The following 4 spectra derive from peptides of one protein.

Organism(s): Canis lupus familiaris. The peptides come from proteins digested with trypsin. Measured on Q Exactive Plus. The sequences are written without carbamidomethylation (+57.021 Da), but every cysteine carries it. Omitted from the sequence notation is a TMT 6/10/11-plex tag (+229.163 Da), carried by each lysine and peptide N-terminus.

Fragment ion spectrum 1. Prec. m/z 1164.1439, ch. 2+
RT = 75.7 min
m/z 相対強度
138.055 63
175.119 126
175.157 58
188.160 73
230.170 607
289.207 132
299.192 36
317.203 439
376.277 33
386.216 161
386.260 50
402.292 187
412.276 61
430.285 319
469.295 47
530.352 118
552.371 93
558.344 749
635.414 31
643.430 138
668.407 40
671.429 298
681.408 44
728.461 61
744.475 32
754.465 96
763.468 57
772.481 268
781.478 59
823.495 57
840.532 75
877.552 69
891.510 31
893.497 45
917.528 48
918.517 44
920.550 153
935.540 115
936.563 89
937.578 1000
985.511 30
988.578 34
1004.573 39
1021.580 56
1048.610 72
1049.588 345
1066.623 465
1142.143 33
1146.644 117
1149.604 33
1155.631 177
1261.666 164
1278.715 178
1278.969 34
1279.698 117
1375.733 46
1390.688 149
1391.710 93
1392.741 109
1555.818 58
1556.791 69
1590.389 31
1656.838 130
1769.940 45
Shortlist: {"SIQITYNPDEPPKPNR": "very strong"}
Explained peaks:
| m/z | ion |
|---|---|
| 175.119 | y1 |
| 386.216 | y3 |
| 840.532 | y5 |
| 937.578 | y6 |
| 1066.623 | y7 |
| 1278.715 | y9 |
| 1392.741 | y10 |
| 1555.818 | y11 |
| 1656.838 | y12 |
| 1769.940 | y13 |
| 317.203 | b1 |
| 430.285 | b2 |
| 558.344 | b3 |
| 671.429 | b4 |
| 772.481 | b5 |
| 935.540 | b6 |
| 1049.588 | b7 |
| 1146.644 | b8 |
| 1261.666 | b9 |
| 1390.688 | b10 |
| 823.495 | y5-17 |
| 920.550 | y6-17 |
| 1048.610 | y7-18 |
| 1375.733 | y10-17 |
| 412.276 | b2-18 |
| 754.465 | b5-18 |
| 917.528 | b6-18 |
| 918.517 | b6-17 |
| 289.207 | a1 |
| 402.292 | a2 |
| 530.352 | a3 |
| 1155.631 | parent-17^2+ |
| 552.371 | internal PPK |
| 763.468 | internal PPKPN |
| 893.497 | internal PDEPPK |
| 230.170 | intact tag |

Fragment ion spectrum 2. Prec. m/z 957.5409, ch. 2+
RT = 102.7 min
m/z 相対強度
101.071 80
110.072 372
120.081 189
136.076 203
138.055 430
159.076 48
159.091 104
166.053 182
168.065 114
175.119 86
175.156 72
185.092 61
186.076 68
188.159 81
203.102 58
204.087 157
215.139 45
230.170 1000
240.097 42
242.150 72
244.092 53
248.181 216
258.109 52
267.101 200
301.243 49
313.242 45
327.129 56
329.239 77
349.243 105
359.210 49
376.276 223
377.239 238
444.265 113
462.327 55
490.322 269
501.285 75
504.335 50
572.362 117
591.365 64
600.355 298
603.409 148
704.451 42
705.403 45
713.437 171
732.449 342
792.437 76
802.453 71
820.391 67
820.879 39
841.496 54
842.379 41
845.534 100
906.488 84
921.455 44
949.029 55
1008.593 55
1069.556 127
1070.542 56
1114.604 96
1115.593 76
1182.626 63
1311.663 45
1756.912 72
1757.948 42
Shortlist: {"FLLEIYNSNSQK": "very strong"}
Explained peaks:
| m/z | ion |
|---|---|
| 376.276 | y1 |
| 504.335 | y2 |
| 591.365 | y3 |
| 705.403 | y4 |
| 792.437 | y5 |
| 906.488 | y6 |
| 1069.556 | y7 |
| 1182.626 | y8 |
| 1311.663 | y9 |
| 377.239 | b1 |
| 490.322 | b2 |
| 603.409 | b3 |
| 732.449 | b4 |
| 845.534 | b5 |
| 1008.593 | b6 |
| 349.243 | a1 |
| 462.327 | a2 |
| 704.451 | a4 |
| 949.029 | parent-17^2+ |
| 101.071 | imm(Q) |
| 120.081 | imm(F) |
| 136.076 | imm(Y) |
| 230.170 | intact tag |

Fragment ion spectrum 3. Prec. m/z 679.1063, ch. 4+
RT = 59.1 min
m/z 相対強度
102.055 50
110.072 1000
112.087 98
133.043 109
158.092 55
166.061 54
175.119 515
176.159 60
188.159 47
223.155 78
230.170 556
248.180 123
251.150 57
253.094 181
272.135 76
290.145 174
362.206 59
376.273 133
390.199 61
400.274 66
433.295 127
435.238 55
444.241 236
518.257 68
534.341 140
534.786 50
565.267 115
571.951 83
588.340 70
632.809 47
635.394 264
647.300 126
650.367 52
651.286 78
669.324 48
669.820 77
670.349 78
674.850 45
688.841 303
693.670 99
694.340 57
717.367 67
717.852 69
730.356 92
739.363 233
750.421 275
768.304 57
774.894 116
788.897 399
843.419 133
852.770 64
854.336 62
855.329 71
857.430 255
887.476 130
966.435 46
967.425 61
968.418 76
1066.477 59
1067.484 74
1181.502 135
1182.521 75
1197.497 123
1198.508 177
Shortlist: {"CQEPCKDTVHIHDTTGK": "very strong"}
Explained peaks:
| m/z | ion |
|---|---|
| 376.273 | y1 |
| 433.295 | y2 |
| 534.341 | y3 |
| 635.394 | y4 |
| 750.421 | y5 |
| 887.476 | y6 |
| 444.241 | y6^2+ |
| 390.199 | b1 |
| 518.257 | b2 |
| 647.300 | b3 |
| 688.841 | b7^2+ |
| 739.363 | b8^2+ |
| 788.897 | b9^2+ |
| 857.430 | b10^2+ |
| 571.951 | b10^3+ |
| 693.670 | b13^3+ |
| 435.238 | y6-18^2+ |
| 730.356 | b8-18^2+ |
| 362.206 | a1 |
| 674.850 | parent-17^4+ |
| 223.155 | internal HI-28 |
| 251.150 | internal HI |
| 253.094 | internal HD |
| 102.055 | imm(E) |
| 110.072 | imm(H) |
| 133.043 | imm(C(cam)) |
| 230.170 | intact tag |

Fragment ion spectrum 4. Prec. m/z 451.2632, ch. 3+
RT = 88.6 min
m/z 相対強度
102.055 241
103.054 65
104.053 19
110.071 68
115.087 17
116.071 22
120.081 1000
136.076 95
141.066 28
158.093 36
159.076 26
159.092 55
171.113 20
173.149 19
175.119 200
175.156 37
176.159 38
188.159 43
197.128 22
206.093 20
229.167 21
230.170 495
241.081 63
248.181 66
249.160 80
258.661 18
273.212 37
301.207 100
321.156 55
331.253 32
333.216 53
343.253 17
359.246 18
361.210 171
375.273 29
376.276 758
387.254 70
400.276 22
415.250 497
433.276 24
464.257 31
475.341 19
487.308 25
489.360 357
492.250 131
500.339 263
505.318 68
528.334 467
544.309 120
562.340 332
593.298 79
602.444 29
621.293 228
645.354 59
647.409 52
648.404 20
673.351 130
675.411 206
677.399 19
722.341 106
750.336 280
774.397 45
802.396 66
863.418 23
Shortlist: {"MMEEIIK": "very strong"}
Explained peaks:
| m/z | ion |
|---|---|
| 376.276 | y1 |
| 489.360 | y2 |
| 602.444 | y3 |
| 361.210 | b1 |
| 492.250 | b2 |
| 621.293 | b3 |
| 750.336 | b4 |
| 863.418 | b5 |
| 359.246 | y1-17 |
| 333.216 | a1 |
| 464.257 | a2 |
| 593.298 | a3 |
| 722.341 | a4 |
| 102.055 | imm(E) |
| 104.053 | imm(M) |
| 230.170 | intact tag |

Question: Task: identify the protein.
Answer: Fibrinogen gamma chain (FGG, A0A8P0TNR1).

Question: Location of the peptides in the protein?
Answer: SIQITYNPDEPPKPNR (89-104), MMEEIIK (115-121), FLLEIYNSNSQK (135-146), CQEPCKDTVHIHDTTGK (161-177).

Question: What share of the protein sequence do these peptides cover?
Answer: Covered: 52 of 445 residues = 12%.